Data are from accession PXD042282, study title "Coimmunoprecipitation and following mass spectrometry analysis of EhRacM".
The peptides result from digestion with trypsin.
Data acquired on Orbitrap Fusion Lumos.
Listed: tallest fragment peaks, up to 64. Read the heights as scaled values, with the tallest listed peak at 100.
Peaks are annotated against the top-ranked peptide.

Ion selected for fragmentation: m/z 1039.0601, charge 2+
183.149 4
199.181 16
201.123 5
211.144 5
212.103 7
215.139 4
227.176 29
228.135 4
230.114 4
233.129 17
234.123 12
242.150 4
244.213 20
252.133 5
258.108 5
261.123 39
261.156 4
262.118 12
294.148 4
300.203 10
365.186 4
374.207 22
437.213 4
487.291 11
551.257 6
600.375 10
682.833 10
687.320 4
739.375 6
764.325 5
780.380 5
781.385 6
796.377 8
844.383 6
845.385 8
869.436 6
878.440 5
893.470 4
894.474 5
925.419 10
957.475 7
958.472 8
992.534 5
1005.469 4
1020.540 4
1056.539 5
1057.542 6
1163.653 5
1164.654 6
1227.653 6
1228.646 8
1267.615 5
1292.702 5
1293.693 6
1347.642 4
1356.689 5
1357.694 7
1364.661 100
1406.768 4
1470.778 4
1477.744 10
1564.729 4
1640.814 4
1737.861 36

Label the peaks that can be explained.
796.38: y6+, 925.42: y7+ +E, 1267.62: y10+ +TQI, 1364.66: y11+ +P, 682.83: y11++, 1477.74: y12+ +L, 739.38: y12++, 1640.81: y13+ +Y, 1737.86: y14+ +P, 869.44: y14++, 227.18: b2+ +IL, 600.38: b5+ +IPY, 1347.64: y11-NH3+, 199.18: a2+, 183.15: IP-CO internal, 211.14: IP internal, 212.10: TQ-H2O internal, 228.14: NI internal, 230.11: TQ internal, 233.13: PY-CO internal, 242.15: QI internal, 261.12: PY internal, 374.21: IPY internal, 487.29: LIPY internal

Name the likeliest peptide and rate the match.
ILIPYLPTQIESFNIC[Carbamidomethyl]R (prob. 99%)
Apparently also in the isolation window: NFSGAELEGLVISASSFAM[Oxidation]K, charge 2, m/z 1037.51; its peaks: 262.12: b2+, 294.15: y2+, 365.19: y3+, 844.38: y8+, 957.48: y9+, 1056.54: y10+